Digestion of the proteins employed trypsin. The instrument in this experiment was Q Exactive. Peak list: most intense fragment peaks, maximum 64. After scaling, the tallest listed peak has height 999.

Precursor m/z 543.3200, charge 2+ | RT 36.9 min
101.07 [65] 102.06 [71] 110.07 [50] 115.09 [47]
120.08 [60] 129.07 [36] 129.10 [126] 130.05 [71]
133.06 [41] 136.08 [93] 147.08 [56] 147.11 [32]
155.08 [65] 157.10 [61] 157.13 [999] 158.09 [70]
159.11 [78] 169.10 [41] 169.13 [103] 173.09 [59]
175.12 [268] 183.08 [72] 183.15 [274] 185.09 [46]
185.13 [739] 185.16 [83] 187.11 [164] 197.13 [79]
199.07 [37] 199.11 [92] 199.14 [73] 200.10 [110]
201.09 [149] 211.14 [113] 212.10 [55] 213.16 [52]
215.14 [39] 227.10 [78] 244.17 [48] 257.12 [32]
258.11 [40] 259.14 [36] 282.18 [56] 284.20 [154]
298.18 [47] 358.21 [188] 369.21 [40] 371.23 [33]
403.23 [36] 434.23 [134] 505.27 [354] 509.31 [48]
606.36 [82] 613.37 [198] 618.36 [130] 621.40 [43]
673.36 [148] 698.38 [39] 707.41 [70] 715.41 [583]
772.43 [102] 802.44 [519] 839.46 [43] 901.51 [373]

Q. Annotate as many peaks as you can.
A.
- 175.12: y_1+
- 434.23: y_4+
- 505.27: y_5+
- 618.36: y_6+
- 715.41: y_7+
- 358.21: y_7++
- 802.44: y_8+
- 901.51: y_9+
- 185.13: b_2+
- 284.20: b_3+
- 371.23: b_4+
- 158.09: y_1-NH3+
- 259.14: y_2-NH3+
- 698.38: y_7-NH3+
- 157.13: a_2+
- 101.07: internal-AG-CO
- 129.07: internal-AG
- 157.10: internal-SP-CO
- 159.11: internal-VS-CO
- 169.10: internal-VS-H2O
- 183.15: internal-PI-CO
- 185.09: internal-SP
- 185.16: internal-IV-CO
- 187.11: internal-VS
- 211.14: internal-PI
- 213.16: internal-IV
- 282.18: internal-PIA
- 298.18: internal-SPI
- 369.21: internal-SPIA

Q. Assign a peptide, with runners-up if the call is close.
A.
1) AIVSPIAGTTR (near certain)

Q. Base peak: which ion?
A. That's a_2+ at m/z 157.13, in other words the first 2 residues (AI), charge 1+, minus CO.

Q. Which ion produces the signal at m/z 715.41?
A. The peak at m/z 715.41 comes from y_7+, that is, the last 7 residues (PIAGTTR), charge 1+.

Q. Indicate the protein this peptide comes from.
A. GTPase Der (der, Q31KP9), residues 203 to 213.

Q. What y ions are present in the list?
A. y1, y4, y5, y6, y7, y8 and y9.